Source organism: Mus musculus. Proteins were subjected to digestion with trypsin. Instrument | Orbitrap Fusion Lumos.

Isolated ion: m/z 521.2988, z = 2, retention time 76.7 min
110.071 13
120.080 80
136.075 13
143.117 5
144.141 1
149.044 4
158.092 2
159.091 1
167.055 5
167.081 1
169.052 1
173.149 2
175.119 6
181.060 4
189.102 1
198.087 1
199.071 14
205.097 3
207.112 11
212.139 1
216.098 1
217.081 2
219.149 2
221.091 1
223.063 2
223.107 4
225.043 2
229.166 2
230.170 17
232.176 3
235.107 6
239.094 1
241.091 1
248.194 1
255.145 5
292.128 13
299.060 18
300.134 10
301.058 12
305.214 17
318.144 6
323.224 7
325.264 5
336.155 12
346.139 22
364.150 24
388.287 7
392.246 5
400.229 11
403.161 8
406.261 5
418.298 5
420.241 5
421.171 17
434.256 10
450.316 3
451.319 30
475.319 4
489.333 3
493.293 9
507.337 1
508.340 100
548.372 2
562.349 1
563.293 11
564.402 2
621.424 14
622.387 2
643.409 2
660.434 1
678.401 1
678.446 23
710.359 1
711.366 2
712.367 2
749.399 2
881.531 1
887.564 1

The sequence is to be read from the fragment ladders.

From precursor m/z 521.2988 and charge 2+, the neutral mass comes to 1040.583 Da.

y ions: C-terminus first, starting mass water plus a proton (19.018):
y1 451.319: +432.301 = K(+304.21)
y2 508.340: +57.021 = G
y3 621.424: +113.084 = L/I
y4 678.446: +57.022 = G
Taking the last y ion from MH+ leaves 363.14 = residues left unassigned

For the b series, read from the N-terminus and start from a proton (1.007):
b2 217.081: +216.074 = perhaps D + T, or E + S (order unknown)
b3 364.150: +147.069 = F
b4 421.171: +57.021 = G
What remains between the final b ion and the whole peptide (MH+, less water)? 602.41 = residues left unassigned

Together the steps give [216.074]FGLGK[TMTpro], with each open stretch written as its mass. L = Leu or Ile.

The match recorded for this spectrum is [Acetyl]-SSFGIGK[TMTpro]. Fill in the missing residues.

216.074 = [Acetyl]-SS (calculated 216.075)
The peptide's calculated mass is 1040.583 Da.

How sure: 0.99
Ions assigned:
451.319	y1
508.340	y2
621.424	y3
678.446	y4
217.081	b2
364.150	b3
421.171	b4
660.434	y4-H2O
199.071	b2-H2O
346.139	b3-H2O
403.161	b4-H2O
336.155	a3
205.097	int FG
207.112	int SF-CO
235.107	int SF
292.128	int SFG
120.080	immonium F
305.214	cleaved tag